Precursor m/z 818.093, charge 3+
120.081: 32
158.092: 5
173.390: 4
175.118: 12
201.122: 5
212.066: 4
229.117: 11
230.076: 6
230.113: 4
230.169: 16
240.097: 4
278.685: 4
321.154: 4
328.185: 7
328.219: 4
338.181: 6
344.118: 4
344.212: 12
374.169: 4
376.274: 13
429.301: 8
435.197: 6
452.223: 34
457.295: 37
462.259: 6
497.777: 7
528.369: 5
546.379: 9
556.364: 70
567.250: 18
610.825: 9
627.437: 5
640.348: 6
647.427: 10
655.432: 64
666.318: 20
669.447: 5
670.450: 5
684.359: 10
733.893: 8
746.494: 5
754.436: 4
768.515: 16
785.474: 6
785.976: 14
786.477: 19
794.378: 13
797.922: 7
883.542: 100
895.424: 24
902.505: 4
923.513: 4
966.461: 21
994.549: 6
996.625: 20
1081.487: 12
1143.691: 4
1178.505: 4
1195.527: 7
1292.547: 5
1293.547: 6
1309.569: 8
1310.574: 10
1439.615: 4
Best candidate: [+229.1629]-NLVVLDLFNNDATQVDNYR
ID confidence: secure
Modified residues: a TMT 6/10/11-plex tag on the N-terminus | Theoretical neutral mass: 2451.2597 Da | Bonds covered: 18 of 18 | Neutral mass: 2451.257 Da | Residues the ladder does not order: none
Ions assigned: 120.081 [imm(F)], 158.092 [y(1)-NH3], 175.118 [y(1)], 201.122 [int(LD-CO)], 229.117 [int(LD)], 230.076 [int(ND)], 230.113 [int(TQ)], 230.169 [intact tag], 321.154 [y(2)-NH3], 328.185 [int(VLD)], 338.181 [y(2)], 344.118 [int(NND)], 344.212 [b(1)], 429.301 [a(2)], 435.197 [y(3)-NH3], 452.223 [y(3)], 457.295 [b(2)], 528.369 [a(3)], 556.364 [b(3)], 567.250 [y(4)], 627.437 [a(4)], 655.432 [b(4)], 666.318 [y(5)], 768.515 [b(5)], 794.378 [y(6)], 883.542 [b(6)], 895.424 [y(7)], 966.461 [y(8)], 996.625 [b(7)], 1081.487 [y(9)], 1143.691 [b(8)], 1178.505 [y(10)-NH3], 1195.527 [y(10)], 1292.547 [y(11)-NH3], 1293.547 [y(11)-NH3 13C], 1309.569 [y(11)], 1310.574 [y(11) 13C], 1439.615 [y(12)-NH3]

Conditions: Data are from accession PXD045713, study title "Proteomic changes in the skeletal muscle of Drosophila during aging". Species of origin: Drosophila melanogaster. Sample conditions: run type: fraction series; strain: w1118; material: thorax (skeletal muscle), male; mixed conditions: age 1 week and 8 weeks; fraction: 4. The digestion used trypsin. Mass spectrometer Orbitrap Fusion, fragmentation HCD.